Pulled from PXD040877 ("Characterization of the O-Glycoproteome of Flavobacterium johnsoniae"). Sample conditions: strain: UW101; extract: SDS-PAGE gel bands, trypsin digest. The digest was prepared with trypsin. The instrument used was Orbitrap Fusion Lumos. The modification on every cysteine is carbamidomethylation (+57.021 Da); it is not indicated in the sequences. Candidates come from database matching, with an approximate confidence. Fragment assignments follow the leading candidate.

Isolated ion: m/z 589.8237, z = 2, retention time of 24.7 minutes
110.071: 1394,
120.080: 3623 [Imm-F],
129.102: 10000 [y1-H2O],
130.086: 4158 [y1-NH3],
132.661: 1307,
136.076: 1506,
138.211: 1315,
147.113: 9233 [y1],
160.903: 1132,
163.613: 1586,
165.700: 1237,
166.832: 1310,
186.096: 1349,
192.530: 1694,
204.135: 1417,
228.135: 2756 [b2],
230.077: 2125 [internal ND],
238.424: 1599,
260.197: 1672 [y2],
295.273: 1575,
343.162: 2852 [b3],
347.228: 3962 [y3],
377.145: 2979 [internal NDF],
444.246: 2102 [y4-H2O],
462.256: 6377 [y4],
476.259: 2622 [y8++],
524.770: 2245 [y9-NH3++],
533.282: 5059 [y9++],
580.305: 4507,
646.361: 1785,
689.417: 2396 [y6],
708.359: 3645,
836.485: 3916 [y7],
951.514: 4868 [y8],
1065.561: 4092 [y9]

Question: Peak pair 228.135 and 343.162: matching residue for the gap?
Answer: The gap is 115.027, which matches aspartate (D), residue mass 115.027.

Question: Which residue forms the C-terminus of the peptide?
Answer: K = lysine.

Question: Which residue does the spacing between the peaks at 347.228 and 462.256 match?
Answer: Spacing 115.028 -> asparagine (N) with deamidation, residue mass 115.027.

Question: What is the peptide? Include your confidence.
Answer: INDFVKN(+0.98)SIK
Probability correct: 99%
Other candidates: none close